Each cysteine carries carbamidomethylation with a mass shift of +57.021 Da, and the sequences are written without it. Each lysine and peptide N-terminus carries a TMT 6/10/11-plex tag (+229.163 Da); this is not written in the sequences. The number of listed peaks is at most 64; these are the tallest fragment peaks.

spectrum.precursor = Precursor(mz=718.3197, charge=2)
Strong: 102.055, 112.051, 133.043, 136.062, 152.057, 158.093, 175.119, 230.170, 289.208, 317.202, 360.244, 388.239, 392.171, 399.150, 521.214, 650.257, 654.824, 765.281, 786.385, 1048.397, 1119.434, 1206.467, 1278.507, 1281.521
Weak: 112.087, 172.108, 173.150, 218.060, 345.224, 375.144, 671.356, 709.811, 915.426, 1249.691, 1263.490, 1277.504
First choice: SAPGEDEECGR (0.99)
Modifications: only the fixed ones
Chemical formula: C53[13C]4H91N16[15N]O24S
Theoretical neutral mass: 1434.6248 Da
Matched intensity: 75%
Protein match: Sortilin (SORT1, Q99523)
Protein's organism: Homo sapiens
Matched peaks: 175.119 y1, 392.171 y3, 521.214 y4, 650.257 y5, 765.281 y6, 1048.397 y9, 1119.434 y10, 317.202 b1, 388.239 b2, 671.356 b5, 786.385 b6, 915.426 b7, 158.093 y1-NH3, 375.144 y3-NH3, 289.208 a1, 360.244 a2, 709.811 p-NH3(2+), 218.060 int. CG, 399.150 int. PGED, 102.055 Imm-E, 112.087 Imm-R-NH3, 133.043 Imm-C(cam), 230.170 whole tag

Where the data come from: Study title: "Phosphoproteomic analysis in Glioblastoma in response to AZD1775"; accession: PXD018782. The sample under study is from Homo sapiens. The peptides result from digestion with trypsin. Tandem mass spectra were obtained by HCD.